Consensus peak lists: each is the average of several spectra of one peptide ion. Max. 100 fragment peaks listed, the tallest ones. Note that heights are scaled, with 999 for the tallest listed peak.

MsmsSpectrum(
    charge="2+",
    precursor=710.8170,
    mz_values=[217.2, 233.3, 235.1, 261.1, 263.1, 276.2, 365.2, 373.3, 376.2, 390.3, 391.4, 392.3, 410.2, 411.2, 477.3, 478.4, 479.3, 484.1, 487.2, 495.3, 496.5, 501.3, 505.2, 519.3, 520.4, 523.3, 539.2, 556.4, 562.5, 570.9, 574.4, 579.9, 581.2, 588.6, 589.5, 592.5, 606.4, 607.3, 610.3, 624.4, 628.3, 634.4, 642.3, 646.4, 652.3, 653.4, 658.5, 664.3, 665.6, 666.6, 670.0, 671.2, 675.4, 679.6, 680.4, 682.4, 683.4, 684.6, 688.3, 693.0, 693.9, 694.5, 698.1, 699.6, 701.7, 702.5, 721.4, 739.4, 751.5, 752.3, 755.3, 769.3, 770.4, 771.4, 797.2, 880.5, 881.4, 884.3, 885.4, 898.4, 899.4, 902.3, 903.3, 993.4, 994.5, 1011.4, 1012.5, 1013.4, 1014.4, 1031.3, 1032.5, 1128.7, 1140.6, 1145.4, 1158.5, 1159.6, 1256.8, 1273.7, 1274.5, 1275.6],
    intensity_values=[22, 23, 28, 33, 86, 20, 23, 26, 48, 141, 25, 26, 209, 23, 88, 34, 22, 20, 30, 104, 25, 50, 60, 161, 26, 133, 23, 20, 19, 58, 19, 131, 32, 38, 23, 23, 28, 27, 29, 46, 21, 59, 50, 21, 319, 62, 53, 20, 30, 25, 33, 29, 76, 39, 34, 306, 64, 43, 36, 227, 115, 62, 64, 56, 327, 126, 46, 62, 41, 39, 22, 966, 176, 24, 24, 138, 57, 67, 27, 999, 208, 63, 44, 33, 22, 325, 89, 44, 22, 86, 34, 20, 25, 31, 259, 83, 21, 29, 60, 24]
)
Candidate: FDFLESYENEK
Confidence in the match: very high, 99%
Mods: none
Bond coverage: 9 of 10
Residues whose order the peaks leave open: F1-D2
Fragment annotation:
m/z 276.2: y2
m/z 390.3: y3
m/z 519.3: y4
m/z 682.4: y5
m/z 769.3: y6
m/z 898.4: y7
m/z 1011.4: y8
m/z 1158.5: y9
m/z 579.9: y9^2
m/z 263.1: b2
m/z 410.2: b3
m/z 523.3: b4
m/z 652.3: b5
m/z 739.4: b6
m/z 1031.3: b8
m/z 1145.4: b9
m/z 1274.5: b10
m/z 501.3: y4-18
m/z 664.3: y5-18
m/z 993.4: y8-18
m/z 1140.6: y9-18
m/z 505.2: b4-18
m/z 721.4: b6-18
m/z 884.3: b7-18
m/z 235.1: a2
m/z 495.3: a4
m/z 701.7: p-18^2
m/z 391.4: y3+i
m/z 411.2: b3+i
m/z 520.4: y4+i
m/z 653.4: b5+i
m/z 683.4: y5+i
m/z 770.4: y6+i
m/z 885.4: b7-18+i
m/z 899.4: y7+i
m/z 1012.5: y8+i
m/z 1032.5: b8+i
m/z 1159.6: y9+i
m/z 1275.6: b10+i

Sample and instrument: The sample material stems from Schizosaccharomyces pombe. Fragmentation by CID. Fragment masses are of low resolution, good to about 0.5 m/z.